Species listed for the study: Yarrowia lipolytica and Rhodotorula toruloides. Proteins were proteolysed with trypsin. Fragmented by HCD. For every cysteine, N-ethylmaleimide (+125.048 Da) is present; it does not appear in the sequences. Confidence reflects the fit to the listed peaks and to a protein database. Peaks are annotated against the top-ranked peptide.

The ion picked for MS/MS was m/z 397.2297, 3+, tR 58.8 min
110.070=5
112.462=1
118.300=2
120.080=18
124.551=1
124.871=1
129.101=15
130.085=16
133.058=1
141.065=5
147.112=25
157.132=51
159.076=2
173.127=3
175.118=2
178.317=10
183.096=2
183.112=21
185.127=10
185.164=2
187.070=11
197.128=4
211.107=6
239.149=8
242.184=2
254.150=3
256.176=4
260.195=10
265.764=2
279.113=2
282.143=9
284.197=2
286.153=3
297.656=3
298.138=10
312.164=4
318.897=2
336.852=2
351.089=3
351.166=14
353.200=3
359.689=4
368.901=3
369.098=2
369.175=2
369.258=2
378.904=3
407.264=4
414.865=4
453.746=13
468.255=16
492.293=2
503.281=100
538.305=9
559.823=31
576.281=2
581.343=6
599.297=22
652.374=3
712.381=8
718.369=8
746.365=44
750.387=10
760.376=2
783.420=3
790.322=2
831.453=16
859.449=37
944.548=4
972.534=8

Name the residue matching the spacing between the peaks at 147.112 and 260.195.
The peaks are 113.083 apart, matching leucine or isoleucine (L/I) with residue mass 113.084.

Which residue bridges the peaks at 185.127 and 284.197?
The interval measures 99.070 and matches valine (V), residue mass 99.068.

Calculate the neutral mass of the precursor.
1188.667 Da, from (m/z − 1.00728) × 3.

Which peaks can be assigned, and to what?
147.112 y1 +K; 260.195 y2 +I; 407.264 y3 +F; 538.305 y4 +M; 750.387 y6 +PD; 453.746 y7^2+ +R; 503.281 y8^2+ +V; 559.823 y9^2+ +L; 185.127 b2 +AL; 284.197 b3 +V; 652.374 b6 +RPD; 783.420 b7 +M; 129.101 y1-H2O; 130.085 y1-NH3; 242.184 y2-H2O; 157.132 a2; 256.176 VR internal; 279.113 MF internal; 369.258 LVR internal; 468.255 VRPD internal; 120.080 immonium F

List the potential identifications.
ALVRPDMFIK
ID confidence: 99%
Not ruled out: none found

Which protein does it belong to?
RHTO0S03e08526g1_1 (RHTO0S_03e08526g, A0A061ALC0, Rhodotorula toruloides), residues 230 to 239 (other genes whose proteins hold it: 2).

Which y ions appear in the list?
y1, y2, y3, y4, y6, y7, y8 and y9.

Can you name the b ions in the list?
b2, b3, b6 and b7.

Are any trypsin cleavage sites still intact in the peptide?
No missed cleavages.